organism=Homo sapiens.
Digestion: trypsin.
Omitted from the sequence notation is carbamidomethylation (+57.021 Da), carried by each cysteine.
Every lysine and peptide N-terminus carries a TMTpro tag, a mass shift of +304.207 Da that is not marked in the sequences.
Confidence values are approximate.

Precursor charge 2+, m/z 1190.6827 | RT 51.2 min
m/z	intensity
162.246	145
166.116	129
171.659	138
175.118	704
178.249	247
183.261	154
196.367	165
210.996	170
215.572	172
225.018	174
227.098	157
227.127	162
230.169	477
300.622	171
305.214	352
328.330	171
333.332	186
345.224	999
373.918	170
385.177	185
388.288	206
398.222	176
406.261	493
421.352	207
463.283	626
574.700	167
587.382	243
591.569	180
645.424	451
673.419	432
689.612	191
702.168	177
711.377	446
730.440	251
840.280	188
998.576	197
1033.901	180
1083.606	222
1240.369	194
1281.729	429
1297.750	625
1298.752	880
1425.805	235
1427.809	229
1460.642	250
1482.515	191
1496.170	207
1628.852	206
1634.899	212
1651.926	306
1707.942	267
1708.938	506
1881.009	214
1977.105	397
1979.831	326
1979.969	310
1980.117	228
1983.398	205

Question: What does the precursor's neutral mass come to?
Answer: Subtract 1.00728 from the m/z and multiply the result by 2: 2379.351 Da.

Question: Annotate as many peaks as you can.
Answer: y1 +R 175.118, y3 +GL 345.224, y7 711.377, y10 +PGK 1297.750, y12 +GA 1425.805, y15 +GPQ 1707.942, b1 +T 406.261, b2 +G 463.283, b4 +PI 673.419, b5 +G 730.440, b9 1083.606, a4 645.424, int. PGK 587.382, intact tag 305.214, y10 isotope 1298.752, y15 isotope 1708.938

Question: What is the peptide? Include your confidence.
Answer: TGPIGPQGAPGKPGPDGLR
Conf.: firm, 99%